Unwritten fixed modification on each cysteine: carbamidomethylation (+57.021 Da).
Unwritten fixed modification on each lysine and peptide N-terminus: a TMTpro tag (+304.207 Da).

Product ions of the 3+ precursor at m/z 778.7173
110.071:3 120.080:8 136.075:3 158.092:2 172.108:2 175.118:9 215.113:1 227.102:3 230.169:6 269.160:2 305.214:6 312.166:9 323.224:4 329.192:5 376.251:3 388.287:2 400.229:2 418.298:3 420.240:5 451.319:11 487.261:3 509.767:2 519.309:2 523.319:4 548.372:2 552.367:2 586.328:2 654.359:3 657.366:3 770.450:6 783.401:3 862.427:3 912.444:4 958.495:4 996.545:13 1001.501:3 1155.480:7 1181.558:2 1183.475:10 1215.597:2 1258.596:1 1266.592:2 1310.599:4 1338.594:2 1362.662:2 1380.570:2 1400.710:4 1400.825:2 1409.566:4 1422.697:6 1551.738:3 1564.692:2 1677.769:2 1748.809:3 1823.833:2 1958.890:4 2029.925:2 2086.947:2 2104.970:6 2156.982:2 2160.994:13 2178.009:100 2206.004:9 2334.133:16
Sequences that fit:
1) AFMEEFGAEPELAVSAPGR with a sodium ion in place of a proton (+21.982 Da); the site is not settled 90%
Protein's organism: Mus musculus; Precursor neutral mass: 2333.130 Da
Labelled peaks: Imm-F (120.080), y1-NH3 (158.092), y1 (175.118), y2-NH3 (215.113), tag ion (305.214), y3-NH3 (312.166), y3 (329.192), b1 (376.251), y4 (400.229), y5 (487.261), b2 (523.319), y6 (586.328), b3 (654.359), y7 (657.366), y8 (770.450), b4 (783.401), b5 (912.444), y10 (996.545), y13-NH3 (1258.596), a9 (1310.599), b9 (1338.594), y14 (1422.697), y15 (1551.738), b11 (1564.692), b12 (1677.769), b13 (1748.809), y18 (1958.890), precursor (2334.133)

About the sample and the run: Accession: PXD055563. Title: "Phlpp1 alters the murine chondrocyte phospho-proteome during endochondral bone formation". Taxon: Mus musculus. Proteins were digested with trypsin. Measurements were performed with Orbitrap Fusion Lumos as the instrument.